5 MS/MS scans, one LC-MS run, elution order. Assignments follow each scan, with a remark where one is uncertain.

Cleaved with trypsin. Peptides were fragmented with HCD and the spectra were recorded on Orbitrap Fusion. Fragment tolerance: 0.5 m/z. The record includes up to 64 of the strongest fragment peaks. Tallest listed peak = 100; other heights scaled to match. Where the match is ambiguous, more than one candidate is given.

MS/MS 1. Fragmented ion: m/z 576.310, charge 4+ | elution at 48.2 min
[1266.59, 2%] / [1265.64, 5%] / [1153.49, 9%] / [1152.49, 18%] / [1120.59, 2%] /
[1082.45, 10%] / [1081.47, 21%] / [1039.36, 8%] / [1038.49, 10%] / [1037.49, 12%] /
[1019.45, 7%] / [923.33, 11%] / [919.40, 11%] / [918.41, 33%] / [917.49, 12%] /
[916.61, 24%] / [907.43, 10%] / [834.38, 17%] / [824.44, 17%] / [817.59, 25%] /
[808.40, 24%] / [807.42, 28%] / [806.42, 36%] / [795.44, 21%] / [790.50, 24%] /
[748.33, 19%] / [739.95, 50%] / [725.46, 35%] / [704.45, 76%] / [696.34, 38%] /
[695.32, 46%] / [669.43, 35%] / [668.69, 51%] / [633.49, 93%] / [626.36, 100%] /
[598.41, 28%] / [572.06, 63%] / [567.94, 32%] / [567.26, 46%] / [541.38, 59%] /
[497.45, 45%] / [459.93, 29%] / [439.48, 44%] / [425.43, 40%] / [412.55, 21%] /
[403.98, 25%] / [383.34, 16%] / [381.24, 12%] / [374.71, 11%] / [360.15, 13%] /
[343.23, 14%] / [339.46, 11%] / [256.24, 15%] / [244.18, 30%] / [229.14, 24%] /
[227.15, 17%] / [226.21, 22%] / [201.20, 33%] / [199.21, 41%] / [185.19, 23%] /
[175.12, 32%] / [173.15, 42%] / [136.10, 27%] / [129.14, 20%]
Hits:
#1 RIINEPTAAALAYGLDKGTGN(+0.98)R (confidence 0.90)
Mods: deamidation on N21; Calculated mass: 2301.2077 Da
Matched peaks: 129.14: a1, 136.10: imm. Y, 175.12: y1, 374.71: y7 2+, 383.34: b3, 459.93: y9 2+, 497.45: b4, 541.38: y10 2+, 572.06: parent-H2O 4+, 598.41: a5, 626.36: b5, 633.49: y12 2+ or y6, 668.69: y13 2+, 704.45: y14 2+, 739.95: y15 2+, 748.33: y7, 790.50: y16 2+, 806.42: b7-H2O, 824.44: b7, 918.41: y9, 919.40: y9 iso1, 1019.45: b10-H2O, 1037.49: b10, 1081.47: y10, 1082.45: y10 iso1, 1152.49: y11, 1153.49: y11 iso1, 1265.64: y12, 1266.59: y12 iso1

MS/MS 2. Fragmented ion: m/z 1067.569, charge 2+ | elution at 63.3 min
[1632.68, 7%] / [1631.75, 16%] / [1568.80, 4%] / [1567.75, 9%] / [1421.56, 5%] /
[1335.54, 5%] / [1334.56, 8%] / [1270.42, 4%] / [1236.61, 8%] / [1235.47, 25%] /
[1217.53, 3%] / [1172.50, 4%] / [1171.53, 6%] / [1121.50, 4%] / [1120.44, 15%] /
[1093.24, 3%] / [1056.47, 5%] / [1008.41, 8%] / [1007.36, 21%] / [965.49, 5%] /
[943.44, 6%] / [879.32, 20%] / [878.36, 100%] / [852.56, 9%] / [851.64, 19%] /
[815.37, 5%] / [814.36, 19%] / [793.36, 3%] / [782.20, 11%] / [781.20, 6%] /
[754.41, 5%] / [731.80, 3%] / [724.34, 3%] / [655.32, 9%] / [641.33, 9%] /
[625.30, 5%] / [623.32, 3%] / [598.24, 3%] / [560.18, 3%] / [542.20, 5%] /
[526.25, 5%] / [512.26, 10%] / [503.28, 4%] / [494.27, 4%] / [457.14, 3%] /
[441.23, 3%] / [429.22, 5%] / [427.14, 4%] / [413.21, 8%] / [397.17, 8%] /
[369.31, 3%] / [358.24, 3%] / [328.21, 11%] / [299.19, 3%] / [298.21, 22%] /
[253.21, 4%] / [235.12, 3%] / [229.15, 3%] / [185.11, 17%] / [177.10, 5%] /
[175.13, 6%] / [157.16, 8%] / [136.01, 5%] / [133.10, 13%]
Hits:
#1 YVPRAVLVDLEPGTM(+15.99)DSVR picked at isotope +1 (confidence 0.90)
Mods: oxidation on M15; Calculated mass: 2132.0936 Da
Matched peaks: 157.16: y1-H2O, 175.13: y1, 235.12: a2, 623.32: y5, 781.20: y7, 878.36: y8, 879.32: y8 iso1, 1007.36: y9, 1008.41: y9 iso1, 1120.44: y10, 1121.50: y10 iso1, 1217.53: y11-H2O, 1235.47: y11, 1236.61: y11 iso1, 1334.56: y12, 1335.54: y12 iso1

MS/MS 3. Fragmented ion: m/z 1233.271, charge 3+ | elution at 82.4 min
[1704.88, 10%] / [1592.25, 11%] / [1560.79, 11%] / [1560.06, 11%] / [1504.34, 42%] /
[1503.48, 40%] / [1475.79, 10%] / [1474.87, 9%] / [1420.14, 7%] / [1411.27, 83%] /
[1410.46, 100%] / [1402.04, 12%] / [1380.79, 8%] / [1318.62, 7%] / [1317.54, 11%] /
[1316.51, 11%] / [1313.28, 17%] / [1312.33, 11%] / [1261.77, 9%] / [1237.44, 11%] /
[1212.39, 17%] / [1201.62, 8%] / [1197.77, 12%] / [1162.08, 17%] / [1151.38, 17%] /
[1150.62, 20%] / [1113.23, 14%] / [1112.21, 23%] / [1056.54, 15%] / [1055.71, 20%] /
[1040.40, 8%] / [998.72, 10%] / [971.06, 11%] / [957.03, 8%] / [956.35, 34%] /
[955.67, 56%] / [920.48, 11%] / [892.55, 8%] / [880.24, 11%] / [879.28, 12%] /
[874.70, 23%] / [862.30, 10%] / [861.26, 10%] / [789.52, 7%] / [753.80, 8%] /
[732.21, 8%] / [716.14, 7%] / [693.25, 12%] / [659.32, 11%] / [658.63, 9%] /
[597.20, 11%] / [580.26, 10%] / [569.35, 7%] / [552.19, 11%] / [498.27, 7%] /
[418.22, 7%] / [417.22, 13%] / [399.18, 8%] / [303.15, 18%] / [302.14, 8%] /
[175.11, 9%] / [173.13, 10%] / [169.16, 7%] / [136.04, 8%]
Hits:
#1 TAEDYLGEPVTEAVITVPAYFN(+0.98)DAQRQATKDAGR (confidence 0.60)
#2 TAEDYLGEPVTEAVITVPAYFNDAQ(+0.98)RQATKDAGR (confidence 0.15)
#3 TAEDYLGEPVTEAVITVPAYFNDAQRQ(+0.98)ATKDAGR (confidence 0.15)
Matched peaks under the best match: 136.04: imm. Y, 173.13: b2, 175.11: y1, 302.14: b3, 303.15: y3, 399.18: b4-H2O, 417.22: b4, 552.19: a5, 580.26: b5, 659.32: y12 2+, 693.25: b6, 716.14: y13 2+, 732.21: b7-H2O, 861.26: b8-H2O, 879.28: b8, 955.67: y17 2+, 1040.40: y29 3+, 1055.71: y19 2+, 1112.21: y20 2+, 1162.08: y21 2+, 1201.62: y11, 1261.77: y23 2+, 1312.33: y24 2+, 1316.51: y12, 1317.54: y12 iso1, 1410.46: y26 2+, 1474.87: y27 2+, 1503.48: y28 2+, 1560.06: y29 2+, 1560.79: y14-H2O or a15

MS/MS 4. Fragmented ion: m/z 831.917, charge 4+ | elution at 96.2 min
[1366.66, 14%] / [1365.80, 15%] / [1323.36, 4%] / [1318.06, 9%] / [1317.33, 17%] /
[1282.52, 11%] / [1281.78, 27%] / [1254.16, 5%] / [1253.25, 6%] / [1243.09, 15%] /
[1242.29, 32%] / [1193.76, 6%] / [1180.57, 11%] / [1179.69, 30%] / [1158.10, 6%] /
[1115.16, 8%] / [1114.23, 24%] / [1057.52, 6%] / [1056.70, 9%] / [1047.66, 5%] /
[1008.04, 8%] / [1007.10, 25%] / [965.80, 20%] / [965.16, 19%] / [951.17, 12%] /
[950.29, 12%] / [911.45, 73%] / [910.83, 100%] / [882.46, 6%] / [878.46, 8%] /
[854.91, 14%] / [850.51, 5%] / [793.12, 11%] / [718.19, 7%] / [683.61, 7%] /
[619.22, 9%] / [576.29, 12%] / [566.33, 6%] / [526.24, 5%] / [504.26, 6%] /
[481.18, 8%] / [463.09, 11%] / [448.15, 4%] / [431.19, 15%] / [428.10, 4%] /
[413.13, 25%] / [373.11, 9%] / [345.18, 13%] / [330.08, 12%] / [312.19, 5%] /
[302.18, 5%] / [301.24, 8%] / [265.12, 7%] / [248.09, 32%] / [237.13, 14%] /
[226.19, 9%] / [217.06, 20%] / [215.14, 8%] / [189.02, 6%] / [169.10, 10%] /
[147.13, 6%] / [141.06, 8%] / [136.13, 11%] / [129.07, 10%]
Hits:
#1 TDITYPAGFMDVISIDKTGENFRLIYDTK picked at isotope +1 (confidence 0.90)
Mods: none; Calculated mass: 3322.6431 Da; Taxon: Mus musculus
Matched peaks: 129.07: y1-H2O, 136.13: imm. Y, 147.13: y1, 189.02: a2, 217.06: b2, 248.09: y2, 312.19: b3-H2O, 330.08: b3, 345.18: y3-H2O, 413.13: b4-H2O, 431.19: b4, 526.24: y4, 566.33: a5, 576.29: b5-H2O, 793.12: y13 2+, 850.51: y14 2+, 854.91: y22 3+, 878.46: y23 3+, 910.83: y24 3+, 950.29: y16 2+, 965.16: y25 3+, 1007.10: y17 2+, 1047.66: y18-H2O 2+, 1056.70: y18 2+, 1114.23: y19 2+, 1179.69: y20 2+, 1253.25: y21 2+, 1281.78: y22 2+, 1317.33: y23 2+, 1365.80: y24 2+

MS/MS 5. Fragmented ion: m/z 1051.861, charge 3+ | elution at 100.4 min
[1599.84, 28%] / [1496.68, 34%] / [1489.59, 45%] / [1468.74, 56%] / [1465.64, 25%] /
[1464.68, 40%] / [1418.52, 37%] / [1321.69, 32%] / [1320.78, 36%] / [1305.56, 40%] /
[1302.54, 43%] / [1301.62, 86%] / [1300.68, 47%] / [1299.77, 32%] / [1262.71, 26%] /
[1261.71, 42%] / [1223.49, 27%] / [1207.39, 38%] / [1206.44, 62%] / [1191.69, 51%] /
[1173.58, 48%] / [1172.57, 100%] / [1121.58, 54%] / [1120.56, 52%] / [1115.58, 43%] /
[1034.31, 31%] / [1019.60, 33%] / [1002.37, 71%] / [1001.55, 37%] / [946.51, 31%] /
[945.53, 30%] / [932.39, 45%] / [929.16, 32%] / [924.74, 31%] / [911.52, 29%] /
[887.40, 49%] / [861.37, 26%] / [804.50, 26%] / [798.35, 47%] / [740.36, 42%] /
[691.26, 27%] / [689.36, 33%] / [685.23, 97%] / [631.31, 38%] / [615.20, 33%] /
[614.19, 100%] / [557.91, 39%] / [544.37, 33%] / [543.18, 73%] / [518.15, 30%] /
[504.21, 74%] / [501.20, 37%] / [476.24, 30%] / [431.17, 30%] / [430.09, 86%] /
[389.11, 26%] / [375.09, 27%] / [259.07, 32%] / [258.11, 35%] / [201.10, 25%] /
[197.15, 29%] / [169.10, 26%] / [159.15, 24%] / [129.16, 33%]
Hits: unidentified